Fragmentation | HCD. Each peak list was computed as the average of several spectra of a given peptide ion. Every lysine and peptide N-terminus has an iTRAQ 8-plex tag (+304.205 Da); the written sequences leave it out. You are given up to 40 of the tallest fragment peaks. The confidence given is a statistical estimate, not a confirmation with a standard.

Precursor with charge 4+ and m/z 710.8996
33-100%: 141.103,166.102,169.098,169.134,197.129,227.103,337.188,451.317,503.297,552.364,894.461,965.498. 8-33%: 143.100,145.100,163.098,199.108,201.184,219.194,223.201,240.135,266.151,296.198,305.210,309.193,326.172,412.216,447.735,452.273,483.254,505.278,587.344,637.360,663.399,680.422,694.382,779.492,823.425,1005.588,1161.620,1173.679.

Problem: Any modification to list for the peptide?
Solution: The answer is no.

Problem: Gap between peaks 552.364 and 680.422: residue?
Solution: The distance between the peaks is 128.058, which fits the residue mass of glutamine (Q), 128.059.

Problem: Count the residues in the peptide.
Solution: Residue count: 23.

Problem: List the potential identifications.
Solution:
  FGQGEAAPVVAPAPAPAPEVQTK (99%)

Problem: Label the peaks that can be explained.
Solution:
451.317	y_1
552.364	y_2
680.422	y_3
779.492	y_4
1005.588	y_6
503.297	y_6²⁺
1173.679	y_8
587.344	y_8²⁺
637.360	b_3
694.382	b_4
823.425	b_5
894.461	b_6
965.498	b_7
1161.620	b_9
663.399	y_3-NH3
141.103	int(AP-CO)
169.098	int(AP)
169.134	int(PV-CO)
197.129	int(PV)
199.108	int(PE-CO)
227.103	int(PE)
240.135	int(AAP)
266.151	int(PAP)
296.198	int(PVV)
326.172	int(PEV)
337.188	int(APAP)
505.278	int(PAPAPA)
305.210	tag ion

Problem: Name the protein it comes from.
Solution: Outer membrane protein A (ompA, P0A910), residues 191 to 213.

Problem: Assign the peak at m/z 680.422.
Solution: That's y_3 at m/z 680.422, in other words the last 3 residues (QTK), charge 1+.

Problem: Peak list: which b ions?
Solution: b3, b4, b5, b6, b7 and b9.